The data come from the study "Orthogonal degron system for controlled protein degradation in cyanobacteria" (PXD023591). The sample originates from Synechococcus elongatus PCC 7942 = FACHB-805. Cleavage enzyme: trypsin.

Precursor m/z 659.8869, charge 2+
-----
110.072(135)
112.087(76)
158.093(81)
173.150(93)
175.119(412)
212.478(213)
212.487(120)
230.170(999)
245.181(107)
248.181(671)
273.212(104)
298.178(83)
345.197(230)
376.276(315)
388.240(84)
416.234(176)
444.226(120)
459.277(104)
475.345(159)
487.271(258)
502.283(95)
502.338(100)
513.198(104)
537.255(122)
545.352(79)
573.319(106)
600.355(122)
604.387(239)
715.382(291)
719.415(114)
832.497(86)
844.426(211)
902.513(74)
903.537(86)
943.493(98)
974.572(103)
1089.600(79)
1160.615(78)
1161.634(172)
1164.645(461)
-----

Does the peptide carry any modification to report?
Yes. Modification list: a TMT 6/10/11-plex tag on the N-terminus and a TMT 6/10/11-plex tag on K8.

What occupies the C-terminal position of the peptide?
K, that is, lysine.

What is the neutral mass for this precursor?
Subtract 1.00728 from the m/z and multiply the result by 2: 1317.759 Da.

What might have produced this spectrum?
[TMT6plex]-DAALDEVK[TMT6plex]
Certainty: firm, 99%

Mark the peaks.
376.28 y1, 475.35 y2, 604.39 y3, 719.42 y4, 832.50 y5, 903.54 y6, 974.57 y7, 345.20 b1, 416.23 b2, 487.27 b3, 600.36 b4, 715.38 b5, 844.43 b6, 943.49 b7, 388.24 a2, 459.28 a3, 230.17 cleaved tag

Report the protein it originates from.
Polyribonucleotide nucleotidyltransferase (pnp, Q31KE9), residues 267 to 274; number of other genes with the same peptide: 1.

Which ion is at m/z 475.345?
m/z 475.345 is labelled y2, which refers to the last 2 residues (VK), charge 1+.

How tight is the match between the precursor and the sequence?
The calculated m/z equals 659.8846; accordingly, the error equals +3.5 ppm.

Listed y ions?
y1, y2, y3, y4, y5, y6 and y7.